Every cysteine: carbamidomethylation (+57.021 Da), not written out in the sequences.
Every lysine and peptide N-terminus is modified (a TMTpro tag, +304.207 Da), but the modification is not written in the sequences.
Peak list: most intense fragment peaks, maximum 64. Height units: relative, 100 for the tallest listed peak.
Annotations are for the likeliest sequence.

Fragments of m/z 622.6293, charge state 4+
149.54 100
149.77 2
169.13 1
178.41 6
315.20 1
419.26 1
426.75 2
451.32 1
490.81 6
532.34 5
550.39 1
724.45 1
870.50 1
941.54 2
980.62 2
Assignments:
mz,ion
451.32,y1
550.39,y2
980.62,y6
490.81,y6++
724.45,y11++
419.26,b1
532.34,b2
870.50,b6
941.54,b7
Plausible peptides:
1) NLPPSGAVPVTGIPPHVVK (probable, 90%)
Modifications: only the fixed ones | Formula: C103[13C]14H193N25[15N]4O29 | Calculated mass: 2486.4870 Da | Mass error: +0.4 ppm | Matched intensity: 16% | Bonds covered: 8 of 18 | Stretches of unproven order: P3-G6, P9-I13, P14-V17

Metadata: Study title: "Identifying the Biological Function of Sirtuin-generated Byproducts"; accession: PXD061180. Sample species: Homo sapiens. Experimental condition: strain: HCT116; material: cell lysate; extract: soluble fraction after 48-58 °C heat gradient; multiplexed treatments: water control, O-acetyl-ADP-ribose, ADP-ribose, nicotinamide, NAD, AMP (1 mM each). Protein cleavage by trypsin. Tandem mass spectra were obtained on Orbitrap Fusion Lumos by means of HCD fragmentation.